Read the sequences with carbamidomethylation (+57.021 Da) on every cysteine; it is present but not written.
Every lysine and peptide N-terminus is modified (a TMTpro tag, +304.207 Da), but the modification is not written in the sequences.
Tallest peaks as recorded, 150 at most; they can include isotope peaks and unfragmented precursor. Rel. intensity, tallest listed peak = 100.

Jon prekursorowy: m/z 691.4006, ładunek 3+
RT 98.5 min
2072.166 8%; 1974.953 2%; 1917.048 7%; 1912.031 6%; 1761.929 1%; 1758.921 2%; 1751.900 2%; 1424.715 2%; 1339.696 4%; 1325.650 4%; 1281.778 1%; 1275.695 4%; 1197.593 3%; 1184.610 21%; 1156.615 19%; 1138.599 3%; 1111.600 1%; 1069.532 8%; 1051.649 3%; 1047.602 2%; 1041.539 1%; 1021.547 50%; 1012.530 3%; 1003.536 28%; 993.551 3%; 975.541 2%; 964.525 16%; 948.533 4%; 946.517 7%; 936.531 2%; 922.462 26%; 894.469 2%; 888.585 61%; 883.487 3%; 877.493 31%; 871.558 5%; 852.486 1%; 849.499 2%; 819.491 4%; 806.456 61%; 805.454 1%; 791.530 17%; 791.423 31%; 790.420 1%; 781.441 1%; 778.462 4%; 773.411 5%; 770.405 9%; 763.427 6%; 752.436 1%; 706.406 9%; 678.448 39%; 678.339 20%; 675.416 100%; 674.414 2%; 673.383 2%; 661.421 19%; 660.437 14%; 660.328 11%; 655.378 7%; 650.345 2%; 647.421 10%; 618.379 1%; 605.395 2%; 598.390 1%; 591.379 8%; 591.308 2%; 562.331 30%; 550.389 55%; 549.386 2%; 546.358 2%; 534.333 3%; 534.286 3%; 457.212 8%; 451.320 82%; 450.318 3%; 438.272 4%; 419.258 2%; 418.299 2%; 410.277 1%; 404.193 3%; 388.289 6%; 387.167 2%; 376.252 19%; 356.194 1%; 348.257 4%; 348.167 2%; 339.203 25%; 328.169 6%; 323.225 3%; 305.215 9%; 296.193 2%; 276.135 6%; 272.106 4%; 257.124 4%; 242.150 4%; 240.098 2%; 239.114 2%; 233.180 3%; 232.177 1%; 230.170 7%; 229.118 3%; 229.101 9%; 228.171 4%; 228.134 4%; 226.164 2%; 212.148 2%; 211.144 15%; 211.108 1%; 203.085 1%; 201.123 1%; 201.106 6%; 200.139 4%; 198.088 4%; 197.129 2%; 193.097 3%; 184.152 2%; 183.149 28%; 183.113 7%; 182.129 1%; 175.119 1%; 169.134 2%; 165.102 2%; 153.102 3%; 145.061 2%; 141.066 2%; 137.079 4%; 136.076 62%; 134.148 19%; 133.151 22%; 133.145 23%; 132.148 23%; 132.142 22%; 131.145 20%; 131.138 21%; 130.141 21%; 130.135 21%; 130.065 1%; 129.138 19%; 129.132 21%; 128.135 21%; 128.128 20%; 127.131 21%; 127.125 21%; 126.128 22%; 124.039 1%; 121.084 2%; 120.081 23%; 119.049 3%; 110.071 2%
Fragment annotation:
- y1+, 451.320
- y1++, 226.164
- y2+, 550.389
- y3+, 678.448
- y4+, 791.530
- y5+, 888.585
- y6+, 1051.649
- b1+, 376.252
- b2+, 562.331
- b3+, 675.416
- b4+, 806.456
- b5+, 877.493
- b6+, 964.525
- b7+, 1021.547
- b8+, 1184.610
- y3-H2O+, 660.437
- y3-NH3+, 661.421
- y5-NH3+, 871.558
- b6-H2O+, 946.517
- b7-H2O+, 1003.536
- a1+, 348.257
- a2+, 534.333
- a3+, 647.421
- a4+, 778.462
- a5+, 849.499
- a6+, 936.531
- a7+, 993.551
- a8+, 1156.615
- int. SG, 145.061
- int. PL-CO, 183.149
- int. QV-CO, 200.139
- int. MA, 203.085
- int. PL, 211.144
- int. QV, 228.134
- int. LQ, 242.150
- int. PLQ, 339.203
- int. PLQV, 438.272
- immonium Y, 136.076
- tag ion, 305.215
- reporter, 126.128
- reporter, 127.125
- reporter, 127.131
- reporter, 128.128
- reporter, 128.135
- reporter, 129.132
- reporter, 129.138
- reporter, 130.135
- reporter, 130.141
- reporter, 131.138
- reporter, 131.145
- reporter, 132.142
- reporter, 132.148
- reporter, 133.145
- reporter, 133.151
- reporter, 134.148
- immonium Y iso1, 137.079
- int. PL-CO iso1, 184.152
- int. PL iso1, 212.148
Hits:
  AWLMASGYPLQVK - 99%
PTMs: only the fixed ones | Calculated monoisotopic mass: 2071.1785 Da | Precursor mass error: +0.7 ppm | Matched intensity: 76% | Bond coverage: 12 of 12 | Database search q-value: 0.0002 | Species: Rattus norvegicus | Neutral mass: 2071.180 Da | Residues the ladder does not order: none

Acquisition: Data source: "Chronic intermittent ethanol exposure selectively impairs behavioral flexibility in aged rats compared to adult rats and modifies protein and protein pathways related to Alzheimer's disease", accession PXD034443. Biological source: Rattus norvegicus. Protease used: trypsin. Note that the instrument was Q Exactive HF.